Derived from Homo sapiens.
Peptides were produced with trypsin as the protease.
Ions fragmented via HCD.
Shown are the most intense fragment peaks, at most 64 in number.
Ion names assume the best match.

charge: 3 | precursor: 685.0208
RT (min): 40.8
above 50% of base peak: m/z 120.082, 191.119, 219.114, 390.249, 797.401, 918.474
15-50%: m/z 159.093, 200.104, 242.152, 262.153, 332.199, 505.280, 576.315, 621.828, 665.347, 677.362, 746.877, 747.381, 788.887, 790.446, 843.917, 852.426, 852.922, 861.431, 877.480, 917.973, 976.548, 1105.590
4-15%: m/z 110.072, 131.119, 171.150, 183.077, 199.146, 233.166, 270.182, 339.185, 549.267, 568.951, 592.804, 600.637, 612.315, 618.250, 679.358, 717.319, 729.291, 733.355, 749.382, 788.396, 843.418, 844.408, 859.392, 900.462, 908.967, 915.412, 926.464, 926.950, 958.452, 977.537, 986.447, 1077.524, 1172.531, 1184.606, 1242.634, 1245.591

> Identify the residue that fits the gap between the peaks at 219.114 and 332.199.
Subtraction gives 113.085, which matches the residue mass of leucine or isoleucine (L/I) (113.084).

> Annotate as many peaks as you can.
390.249 = y3+ | 505.280 = y4+ | 576.315 = y5+ | 677.362 = y6+ | 339.185 = y6++ | 790.446 = y7+ | 877.480 = y8+ | 976.548 = y9+ | 1105.590 = y10+ | 621.828 = y11++ | 665.347 = y12++ | 746.877 = y13++ | 797.401 = y14++ | 861.431 = y15++ | 917.973 = y16++ | 612.315 = y16+++ | 219.114 = b2+ | 332.199 = b3+ | 788.396 = y14-H2O++ | 788.887 = y14-NH3++ | 852.426 = y15-H2O++ | 852.922 = y15-NH3++ | 908.967 = y16-H2O++ | 1245.591 = b11-H2O+ | 191.119 = a2+ | 242.152 = internal-LQ | 110.072 = immonium H | 120.082 = immonium F | 747.381 = y13++ isotope | 918.474 = y16++ isotope

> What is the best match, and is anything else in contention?
- AFLQTYSHEVSLTADSRK (99%)